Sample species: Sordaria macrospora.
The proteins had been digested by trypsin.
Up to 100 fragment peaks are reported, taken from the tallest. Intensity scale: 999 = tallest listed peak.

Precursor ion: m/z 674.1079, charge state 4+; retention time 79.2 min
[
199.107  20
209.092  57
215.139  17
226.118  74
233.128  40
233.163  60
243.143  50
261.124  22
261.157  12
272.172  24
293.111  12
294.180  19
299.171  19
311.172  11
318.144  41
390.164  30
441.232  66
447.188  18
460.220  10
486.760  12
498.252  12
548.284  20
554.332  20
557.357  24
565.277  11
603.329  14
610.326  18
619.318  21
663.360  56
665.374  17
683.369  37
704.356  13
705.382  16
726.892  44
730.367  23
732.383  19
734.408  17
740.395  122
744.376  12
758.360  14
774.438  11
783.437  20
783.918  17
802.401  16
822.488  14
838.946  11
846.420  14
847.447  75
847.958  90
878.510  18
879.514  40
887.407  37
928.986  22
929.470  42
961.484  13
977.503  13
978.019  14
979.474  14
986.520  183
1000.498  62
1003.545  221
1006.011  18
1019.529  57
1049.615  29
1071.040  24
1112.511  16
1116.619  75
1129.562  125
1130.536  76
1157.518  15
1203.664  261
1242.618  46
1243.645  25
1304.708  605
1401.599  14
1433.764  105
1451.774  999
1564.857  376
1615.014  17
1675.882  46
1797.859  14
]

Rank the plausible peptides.
NKPTLEGPYELFTSIPSRPFFPR
Match confidence: 0.99
Also possible: none found

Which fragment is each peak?
199.107 -> PT internal, 215.139 -> TL internal, 226.118 -> b2-NH3, 233.128 -> PY-CO internal, 233.163 -> LF-CO internal, 243.143 -> b2, 261.124 -> PY internal, 261.157 -> LF internal, 272.172 -> y2, 293.111 -> YE internal, 318.144 -> GPY internal, 390.164 -> PYE internal, 441.232 -> PTLE internal, 447.188 -> EGPY internal, 498.252 -> PTLEG internal, 554.332 -> b5, 565.277 -> b10^2, 663.360 -> y5, 665.374 -> b6-H2O, 683.369 -> b6, 732.383 -> PSRPFF internal, 740.395 -> b7, 838.946 -> y14-NH3^2, 847.447 -> y14^2, 928.986 -> y15^2, 929.470 -> b17-NH3^2, 977.503 -> y16^2, 986.520 -> y8-NH3, 1000.498 -> b9, 1003.545 -> y8, 1006.011 -> y17^2, 1112.511 -> b10-NH3, 1116.619 -> y9, 1129.562 -> b10, 1203.664 -> y10, 1242.618 -> b11, 1304.708 -> y11, 1433.764 -> y12-H2O, 1451.774 -> y12, 1564.857 -> y13, 1675.882 -> y14-H2O

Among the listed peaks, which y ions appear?
y2, y5, y8, y9, y10, y11, y12, y13, y14, y15, y16 and y17.

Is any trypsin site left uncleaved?
Count: 0.